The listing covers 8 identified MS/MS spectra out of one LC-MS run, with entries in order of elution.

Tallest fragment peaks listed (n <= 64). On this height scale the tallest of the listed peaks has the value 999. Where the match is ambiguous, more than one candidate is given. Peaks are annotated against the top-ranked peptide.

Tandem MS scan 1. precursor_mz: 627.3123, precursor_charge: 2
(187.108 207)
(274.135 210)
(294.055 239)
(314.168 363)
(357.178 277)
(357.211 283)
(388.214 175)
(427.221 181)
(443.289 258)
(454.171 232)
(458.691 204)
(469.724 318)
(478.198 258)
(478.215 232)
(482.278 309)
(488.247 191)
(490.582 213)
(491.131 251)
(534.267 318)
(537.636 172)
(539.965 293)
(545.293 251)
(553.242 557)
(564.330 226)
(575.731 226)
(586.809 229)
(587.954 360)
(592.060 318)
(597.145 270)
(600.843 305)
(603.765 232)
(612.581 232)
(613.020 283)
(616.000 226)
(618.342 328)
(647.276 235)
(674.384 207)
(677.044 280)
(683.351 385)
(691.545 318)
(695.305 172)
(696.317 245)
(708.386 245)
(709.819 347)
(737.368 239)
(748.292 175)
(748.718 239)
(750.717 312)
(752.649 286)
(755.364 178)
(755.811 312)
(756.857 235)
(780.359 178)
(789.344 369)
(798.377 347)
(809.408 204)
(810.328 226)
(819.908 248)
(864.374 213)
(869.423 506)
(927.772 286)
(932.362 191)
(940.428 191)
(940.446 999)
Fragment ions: y(9) (940.446), y(8) (869.423), y(6) (683.351), b(3) (314.168), y(7) (798.377), y(4) (482.278), a(2) (187.108), y(7)-H2O (780.359)
Candidates, best first:
1. VDVAADNSHVLN (prob. 90%)

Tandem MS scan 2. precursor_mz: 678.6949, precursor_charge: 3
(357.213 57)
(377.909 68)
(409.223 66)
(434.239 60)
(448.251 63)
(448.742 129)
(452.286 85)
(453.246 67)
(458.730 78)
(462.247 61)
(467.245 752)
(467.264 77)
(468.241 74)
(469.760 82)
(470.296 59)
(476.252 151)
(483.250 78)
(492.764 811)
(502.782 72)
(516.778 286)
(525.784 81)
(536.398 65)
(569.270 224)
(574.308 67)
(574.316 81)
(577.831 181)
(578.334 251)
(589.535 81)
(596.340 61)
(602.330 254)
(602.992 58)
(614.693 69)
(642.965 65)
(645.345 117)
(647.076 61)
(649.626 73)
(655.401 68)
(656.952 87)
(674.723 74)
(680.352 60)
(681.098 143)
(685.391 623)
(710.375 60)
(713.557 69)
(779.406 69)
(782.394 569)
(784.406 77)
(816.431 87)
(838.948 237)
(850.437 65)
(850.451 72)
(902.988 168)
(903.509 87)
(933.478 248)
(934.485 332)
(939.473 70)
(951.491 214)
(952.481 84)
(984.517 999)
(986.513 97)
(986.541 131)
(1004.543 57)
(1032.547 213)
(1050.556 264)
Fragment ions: y(9) (984.517), y(9)++ (492.764), b(10)-H2O++ (467.245), y(6) (685.391), b(11)-H2O++ (516.778), b(11) (1050.556), b(10)-H2O (933.478), b(6) (569.270), b(10) (951.491), b(11)-H2O (1032.547), b(10)++ (476.252), y(7) (816.431), b(11)++ (525.784), b(8) (779.406), b(12)++ (574.308), b(9) (850.437), int. PQEKL (596.340)
Candidates, best first:
1. SSVGHTPIATVPAMPQEKLA (prob. 90%)

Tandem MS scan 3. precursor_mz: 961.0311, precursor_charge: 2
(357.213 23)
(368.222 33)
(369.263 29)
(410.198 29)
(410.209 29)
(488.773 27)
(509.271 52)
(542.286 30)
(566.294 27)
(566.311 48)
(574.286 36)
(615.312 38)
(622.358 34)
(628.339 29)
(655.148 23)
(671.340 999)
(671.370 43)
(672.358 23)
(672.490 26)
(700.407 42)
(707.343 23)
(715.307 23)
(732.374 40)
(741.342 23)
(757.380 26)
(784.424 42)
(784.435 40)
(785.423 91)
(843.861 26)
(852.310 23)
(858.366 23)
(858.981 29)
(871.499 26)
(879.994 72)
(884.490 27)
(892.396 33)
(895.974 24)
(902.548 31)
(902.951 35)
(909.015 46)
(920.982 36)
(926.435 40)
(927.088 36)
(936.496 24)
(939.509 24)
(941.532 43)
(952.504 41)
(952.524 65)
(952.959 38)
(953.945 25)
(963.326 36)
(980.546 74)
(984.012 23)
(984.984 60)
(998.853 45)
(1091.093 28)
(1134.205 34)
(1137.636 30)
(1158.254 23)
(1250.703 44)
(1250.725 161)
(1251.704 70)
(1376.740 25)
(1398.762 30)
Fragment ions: y(7) (671.340), b(12) (1250.725), y(10) (980.546), b(17)++ (879.994), p-NH3++ (952.524), int. PPTNV (509.271), b(9) (941.532), y(8) (784.424), y(6) (574.286), b(11) (1137.636), b(3) (369.263), b(8) (884.490), int. PPTNVG (566.294), b(17)-NH3++ (871.499), y(18)-NH3++ (895.974)
Candidates, best first:
1. LVRSSNNLGPVLPPTNVGS (prob. 90%)

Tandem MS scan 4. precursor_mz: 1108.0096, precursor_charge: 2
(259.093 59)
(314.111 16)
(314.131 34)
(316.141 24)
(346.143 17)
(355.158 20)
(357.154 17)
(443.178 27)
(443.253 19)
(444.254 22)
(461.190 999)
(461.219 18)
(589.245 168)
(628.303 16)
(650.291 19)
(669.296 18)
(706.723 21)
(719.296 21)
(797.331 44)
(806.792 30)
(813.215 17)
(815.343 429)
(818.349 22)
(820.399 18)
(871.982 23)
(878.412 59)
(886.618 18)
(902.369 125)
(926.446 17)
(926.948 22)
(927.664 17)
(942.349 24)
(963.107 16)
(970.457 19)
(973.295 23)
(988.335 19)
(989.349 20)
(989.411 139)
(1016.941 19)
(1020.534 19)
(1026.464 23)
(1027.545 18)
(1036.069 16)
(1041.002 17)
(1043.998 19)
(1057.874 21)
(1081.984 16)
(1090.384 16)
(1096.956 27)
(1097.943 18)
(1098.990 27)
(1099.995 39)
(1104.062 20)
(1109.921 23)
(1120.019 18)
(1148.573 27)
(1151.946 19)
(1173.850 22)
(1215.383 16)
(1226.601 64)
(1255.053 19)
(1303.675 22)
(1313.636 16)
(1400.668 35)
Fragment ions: y(4) (461.190), y(7) (815.343), y(5) (589.245), y(9) (989.411), y(8) (902.369), b(11) (1226.601), y(2)-H2O (259.093), y(7)-H2O (797.331), b(13) (1400.668), y(4)-H2O (443.178), p-H2O++ (1098.990), b(17)++ isotope (926.948), int. PEQ (355.158), b(4) (443.253), b(17)++ (926.446), b(12) (1313.636)
Candidates, best first:
1. TDILAVHDFDVSSPEQPSEE (prob. 90%)

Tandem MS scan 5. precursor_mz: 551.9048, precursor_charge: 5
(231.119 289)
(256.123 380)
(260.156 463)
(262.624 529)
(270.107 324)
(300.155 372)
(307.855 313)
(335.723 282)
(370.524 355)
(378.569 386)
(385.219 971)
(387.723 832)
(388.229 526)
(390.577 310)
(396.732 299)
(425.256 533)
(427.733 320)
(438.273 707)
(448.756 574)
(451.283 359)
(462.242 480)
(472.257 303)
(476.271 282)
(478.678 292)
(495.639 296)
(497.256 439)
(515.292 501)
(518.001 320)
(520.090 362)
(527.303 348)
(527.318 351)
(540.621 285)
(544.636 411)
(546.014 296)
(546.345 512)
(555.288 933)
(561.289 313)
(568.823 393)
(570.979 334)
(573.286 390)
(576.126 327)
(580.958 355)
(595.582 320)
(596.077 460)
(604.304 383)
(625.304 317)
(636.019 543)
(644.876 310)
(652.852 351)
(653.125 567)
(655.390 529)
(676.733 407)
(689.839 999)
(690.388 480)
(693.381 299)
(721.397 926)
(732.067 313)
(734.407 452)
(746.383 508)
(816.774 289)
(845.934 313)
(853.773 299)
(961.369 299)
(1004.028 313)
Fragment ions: b(12)++ (689.839), b(3) (385.219), b(9)++ (555.288), y(6)-NH3 (721.397), b(7)-H2O++ (387.723), b(6) (655.390), b(13)++ (746.383), b(8)++ (462.242), y(4) (497.256), y(10)++ (568.823), int. LDA (300.155), b(9)+++ (370.524), b(5) (527.303), int. PGD (270.107), b(15)++ (845.934), b(7)++ (396.732), b(14)+++ (540.621)
Candidates, best first:
1. RLDAAKHMWPGDIKAVLDKLHNLN (prob. 90%)

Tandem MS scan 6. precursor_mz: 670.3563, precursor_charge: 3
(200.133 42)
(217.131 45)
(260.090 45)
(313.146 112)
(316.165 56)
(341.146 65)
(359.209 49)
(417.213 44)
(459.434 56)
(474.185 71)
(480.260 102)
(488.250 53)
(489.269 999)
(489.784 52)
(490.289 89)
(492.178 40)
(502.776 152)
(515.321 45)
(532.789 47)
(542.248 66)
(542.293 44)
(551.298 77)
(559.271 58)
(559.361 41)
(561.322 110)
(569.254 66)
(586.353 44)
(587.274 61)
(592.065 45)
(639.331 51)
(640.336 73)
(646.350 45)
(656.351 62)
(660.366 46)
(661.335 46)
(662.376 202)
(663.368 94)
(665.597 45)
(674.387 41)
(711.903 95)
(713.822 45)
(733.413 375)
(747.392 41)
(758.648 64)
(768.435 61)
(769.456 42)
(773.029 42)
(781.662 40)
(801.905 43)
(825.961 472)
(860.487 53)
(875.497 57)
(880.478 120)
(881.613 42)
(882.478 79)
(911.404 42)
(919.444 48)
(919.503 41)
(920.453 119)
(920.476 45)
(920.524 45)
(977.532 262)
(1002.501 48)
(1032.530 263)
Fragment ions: y(9)++ (489.269), y(15)++ (825.961), y(7) (733.413), b(10) (1032.530), y(9) (977.532), y(6) (662.376), y(8) (880.478), y(5) (561.322), y(9)-H2O++ (480.260), y(13)++ (711.903), y(4) (490.289), b(5) (474.185), b(6)-H2O (569.254), b(4)-H2O (341.146), b(6) (587.274), y(14)++ (768.435), a(6) (559.271), y(16)++ (875.497), int. PFA (316.165), int. PFATA (488.250), b(9) (919.444), b(3) (260.090), int. PFAT (417.213)
Candidates, best first:
1. GDSVDIFKGIPFATAKTLE (prob. 99%)

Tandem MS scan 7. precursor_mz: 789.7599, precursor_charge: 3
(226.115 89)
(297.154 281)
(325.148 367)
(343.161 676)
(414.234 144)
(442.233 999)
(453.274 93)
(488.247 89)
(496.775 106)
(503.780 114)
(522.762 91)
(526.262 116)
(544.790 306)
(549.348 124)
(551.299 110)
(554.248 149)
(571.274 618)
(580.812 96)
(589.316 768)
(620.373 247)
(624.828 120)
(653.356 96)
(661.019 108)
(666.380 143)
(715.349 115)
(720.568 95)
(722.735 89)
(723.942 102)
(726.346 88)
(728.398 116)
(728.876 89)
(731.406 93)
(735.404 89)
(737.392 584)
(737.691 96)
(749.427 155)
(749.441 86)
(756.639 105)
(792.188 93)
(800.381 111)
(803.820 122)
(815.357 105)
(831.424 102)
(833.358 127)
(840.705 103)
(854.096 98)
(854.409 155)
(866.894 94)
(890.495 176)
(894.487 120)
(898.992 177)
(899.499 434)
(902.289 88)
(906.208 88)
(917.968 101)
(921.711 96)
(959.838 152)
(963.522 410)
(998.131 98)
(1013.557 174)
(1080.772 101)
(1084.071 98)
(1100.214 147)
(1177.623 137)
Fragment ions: b(4) (442.233), y(11)++ (589.316), b(3) (343.161), b(5) (571.274), y(15)++ (737.392), y(19)++ (963.522), b(3)-H2O (325.148), int. PAGA (297.154), y(18)++ (898.992), y(18)-NH3++ (890.495), y(8) (854.409), b(5)-NH3 (554.248), a(4) (414.234), y(11) (1177.623), b(8) (894.487), y(12)++ (624.828), y(5) (526.262), y(11)-NH3++ (580.812), y(13)++ (653.356), int. EPLL (453.274), y(15)-NH3++ (728.876), y(7) (726.346)
Candidates, best first:
1. (ac)-ATQVEPLLPAGAPLLQAEEHGLA (prob. 90%)

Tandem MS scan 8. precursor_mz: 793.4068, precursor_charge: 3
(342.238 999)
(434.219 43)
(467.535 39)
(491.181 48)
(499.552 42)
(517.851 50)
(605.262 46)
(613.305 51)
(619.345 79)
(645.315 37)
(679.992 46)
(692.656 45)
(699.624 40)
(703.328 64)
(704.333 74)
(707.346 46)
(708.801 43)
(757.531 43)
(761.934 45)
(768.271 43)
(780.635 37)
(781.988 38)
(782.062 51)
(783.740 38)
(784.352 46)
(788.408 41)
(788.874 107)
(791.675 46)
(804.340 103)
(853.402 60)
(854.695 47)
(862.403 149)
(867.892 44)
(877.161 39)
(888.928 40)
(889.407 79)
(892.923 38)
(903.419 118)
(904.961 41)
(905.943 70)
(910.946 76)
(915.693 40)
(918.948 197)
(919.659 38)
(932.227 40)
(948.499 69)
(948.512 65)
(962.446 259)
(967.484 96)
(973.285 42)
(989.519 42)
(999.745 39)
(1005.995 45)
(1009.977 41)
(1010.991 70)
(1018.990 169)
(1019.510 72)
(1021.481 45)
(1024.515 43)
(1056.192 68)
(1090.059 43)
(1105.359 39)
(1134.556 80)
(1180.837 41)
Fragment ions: y(3) (342.238), b(17)++ (962.446), b(18)++ (1018.990), b(8) (903.419), b(7) (804.340), int. PYDDIV (703.328), int. PYDD (491.181), b(18)-H2O++ (1009.977)
Candidates, best first:
1. AEPYDDIVGETVEKTEFIPLL (prob. 90%)

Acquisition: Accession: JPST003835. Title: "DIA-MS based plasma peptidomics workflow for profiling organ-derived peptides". Organism of origin: Mus musculus. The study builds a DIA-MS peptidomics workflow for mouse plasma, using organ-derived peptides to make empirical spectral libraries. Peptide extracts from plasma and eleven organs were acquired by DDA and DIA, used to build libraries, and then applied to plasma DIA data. Sample details: material: pancreas; extract: endogenous peptide extract. Proteolytic digestion was not part of the sample preparation. Acquired on timsTOF HT.